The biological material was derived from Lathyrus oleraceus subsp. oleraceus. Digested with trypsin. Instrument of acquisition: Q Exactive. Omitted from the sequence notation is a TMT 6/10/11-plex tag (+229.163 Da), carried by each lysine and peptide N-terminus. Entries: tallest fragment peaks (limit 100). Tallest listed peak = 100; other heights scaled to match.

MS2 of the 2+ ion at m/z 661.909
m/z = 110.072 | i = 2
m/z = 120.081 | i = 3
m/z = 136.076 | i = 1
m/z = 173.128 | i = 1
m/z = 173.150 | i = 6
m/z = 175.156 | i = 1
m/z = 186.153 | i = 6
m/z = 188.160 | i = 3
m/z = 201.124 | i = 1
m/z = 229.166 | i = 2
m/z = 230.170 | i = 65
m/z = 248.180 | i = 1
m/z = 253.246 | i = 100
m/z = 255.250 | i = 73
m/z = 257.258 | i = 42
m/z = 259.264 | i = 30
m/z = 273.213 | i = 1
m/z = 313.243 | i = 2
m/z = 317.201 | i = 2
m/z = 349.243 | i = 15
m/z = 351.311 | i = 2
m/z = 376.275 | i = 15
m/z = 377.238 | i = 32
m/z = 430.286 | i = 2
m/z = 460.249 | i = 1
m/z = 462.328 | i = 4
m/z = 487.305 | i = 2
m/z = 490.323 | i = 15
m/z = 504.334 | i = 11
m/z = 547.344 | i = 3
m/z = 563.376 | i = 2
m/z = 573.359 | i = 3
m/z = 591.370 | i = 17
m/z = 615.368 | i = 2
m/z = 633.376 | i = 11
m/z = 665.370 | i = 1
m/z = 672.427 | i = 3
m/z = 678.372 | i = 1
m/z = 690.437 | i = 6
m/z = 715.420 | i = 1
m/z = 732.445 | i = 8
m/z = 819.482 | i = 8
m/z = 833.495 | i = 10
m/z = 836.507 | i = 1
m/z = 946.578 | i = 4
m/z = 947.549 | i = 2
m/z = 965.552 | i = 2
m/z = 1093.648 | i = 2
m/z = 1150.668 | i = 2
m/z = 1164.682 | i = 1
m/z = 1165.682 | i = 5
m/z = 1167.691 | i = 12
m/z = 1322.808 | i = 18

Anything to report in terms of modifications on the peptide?
None.

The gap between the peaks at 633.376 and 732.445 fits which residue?
The observed gap, 99.069, agrees with the residue mass of valine (V), 99.068.

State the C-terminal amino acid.
K = lysine.

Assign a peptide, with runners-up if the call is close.
  FITVEQK	firm

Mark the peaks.
120.081 (F immonium); 230.170 (cleaved tag); 349.243 (a_1); 376.275 (y_1); 377.238 (b_1); 462.328 (a_2); 487.305 (y_2-NH3); 490.323 (b_2); 504.334 (y_2); 563.376 (a_3); 573.359 (b_3-H2O); 591.370 (b_3); 615.368 (y_3-H2O); 633.376 (y_3); 672.427 (b_4-H2O); 690.437 (b_4); 715.420 (y_4-NH3); 732.445 (y_4); 819.482 (b_5); 833.495 (y_5); 946.578 (y_6); 947.549 (b_6); 1322.808 (precursor)

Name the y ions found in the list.
y1, y2, y3, y4, y5 and y6.